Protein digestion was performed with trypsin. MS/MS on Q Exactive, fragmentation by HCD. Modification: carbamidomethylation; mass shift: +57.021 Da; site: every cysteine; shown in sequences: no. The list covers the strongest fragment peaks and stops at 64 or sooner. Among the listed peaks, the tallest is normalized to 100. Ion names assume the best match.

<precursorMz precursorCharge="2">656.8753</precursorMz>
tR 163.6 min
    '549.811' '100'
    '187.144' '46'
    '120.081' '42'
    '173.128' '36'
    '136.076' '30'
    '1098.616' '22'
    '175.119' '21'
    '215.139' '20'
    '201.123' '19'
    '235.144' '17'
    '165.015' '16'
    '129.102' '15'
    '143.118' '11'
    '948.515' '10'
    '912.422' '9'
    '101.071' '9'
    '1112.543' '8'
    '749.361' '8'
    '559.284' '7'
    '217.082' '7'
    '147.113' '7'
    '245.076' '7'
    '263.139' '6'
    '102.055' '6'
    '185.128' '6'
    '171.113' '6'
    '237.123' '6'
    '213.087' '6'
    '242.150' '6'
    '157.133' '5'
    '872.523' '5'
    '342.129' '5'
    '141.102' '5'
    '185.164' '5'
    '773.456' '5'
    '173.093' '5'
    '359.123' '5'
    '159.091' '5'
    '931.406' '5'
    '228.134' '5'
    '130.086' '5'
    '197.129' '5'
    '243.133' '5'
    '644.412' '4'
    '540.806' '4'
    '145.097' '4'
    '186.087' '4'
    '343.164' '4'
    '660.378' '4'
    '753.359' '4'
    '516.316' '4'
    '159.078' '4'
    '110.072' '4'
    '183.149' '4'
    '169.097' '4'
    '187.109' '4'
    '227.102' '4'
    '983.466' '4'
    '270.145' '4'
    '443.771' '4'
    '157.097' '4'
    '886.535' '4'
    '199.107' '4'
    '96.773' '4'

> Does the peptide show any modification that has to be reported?
No, nothing to report.

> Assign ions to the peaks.
549.81 y9++, 187.14 a2, 1098.62 y9, 175.12 y1, 215.14 b2, 102.06 imm. E, 342.13 int(PDE), 197.13 b2-H2O, 644.41 y5, 540.81 y9-H2O++, 516.32 y4, 443.77 y7++, 886.54 y7

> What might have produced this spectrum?
TLPDELKELVR
Reliability: 0.98

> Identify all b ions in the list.
b2.

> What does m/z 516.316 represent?
m/z 516.316 is labelled y4, which refers to the last 4 residues (ELVR), charge 1+.

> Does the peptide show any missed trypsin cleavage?
1, namely after K7.

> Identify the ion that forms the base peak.
The ion observed at m/z 549.811 is y9++. It represents the last 9 residues (PDELKELVR), charge 2+.